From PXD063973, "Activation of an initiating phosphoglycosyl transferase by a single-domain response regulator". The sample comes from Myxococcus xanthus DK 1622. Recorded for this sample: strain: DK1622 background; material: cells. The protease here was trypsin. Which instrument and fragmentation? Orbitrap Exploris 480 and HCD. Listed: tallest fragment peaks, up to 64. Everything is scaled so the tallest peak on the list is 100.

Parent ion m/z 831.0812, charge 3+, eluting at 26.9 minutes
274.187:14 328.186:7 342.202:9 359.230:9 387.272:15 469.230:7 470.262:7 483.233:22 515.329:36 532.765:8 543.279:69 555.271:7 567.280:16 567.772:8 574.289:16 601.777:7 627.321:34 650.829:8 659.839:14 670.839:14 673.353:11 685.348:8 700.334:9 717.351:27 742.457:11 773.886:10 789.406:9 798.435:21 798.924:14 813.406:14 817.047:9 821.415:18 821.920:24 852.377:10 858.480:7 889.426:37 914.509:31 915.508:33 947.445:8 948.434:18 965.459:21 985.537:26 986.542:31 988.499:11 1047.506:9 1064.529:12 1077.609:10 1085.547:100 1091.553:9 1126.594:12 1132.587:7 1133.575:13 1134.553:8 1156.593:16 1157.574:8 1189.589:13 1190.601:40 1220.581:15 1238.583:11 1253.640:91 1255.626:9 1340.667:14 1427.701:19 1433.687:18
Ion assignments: 574.289 -> y6 | 673.353 -> y7 | 889.426 -> y9 | 988.499 -> y10 | 1085.547 -> y11 | 543.279 -> y11^2+ | 1156.593 -> y12 | 1253.640 -> y13 | 627.321 -> y13^2+ | 1340.667 -> y14 | 670.839 -> y14^2+ | 1427.701 -> y15 | 852.377 -> b7 | 965.459 -> b8 | 483.233 -> b8^2+ | 1064.529 -> b9 | 532.765 -> b9^2+ | 1238.583 -> b11 | 947.445 -> b8-H2O | 948.434 -> b8-NH3 | 1047.506 -> b9-NH3 | 567.280 -> b10-H2O^2+ | 567.772 -> b10-NH3^2+ | 1220.581 -> b11-H2O
Putative peptide: QFKMEMGLVSSPAPVSEVGSGPEK (confidence 0.90)
Mods: none; Elemental formula: C108H175N27O36S2; Monoisotopic mass: 2490.2134 Da; Error: +3.3 ppm; Explained intensity: 50%; Bonds covered: 11 of 23; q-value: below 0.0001; Protein: PspA/IM30 family protein (MXAN_5703, Q1D0I2); Species: Myxococcus xanthus; Order not fixed by the main ion series: Q1-G7, S16-E17, G19-K24
Likely interfering peptide: LLDQGM[+15.9949]AGDNIGALVR, 2+, precursor 829.93. Ions: 274.187 -> y2 | 342.202 -> b3 | 387.272 -> y3 | 470.262 -> b4 | 515.329 -> y5 | 742.457 -> y7 | 914.509 -> y9 | 985.537 -> y10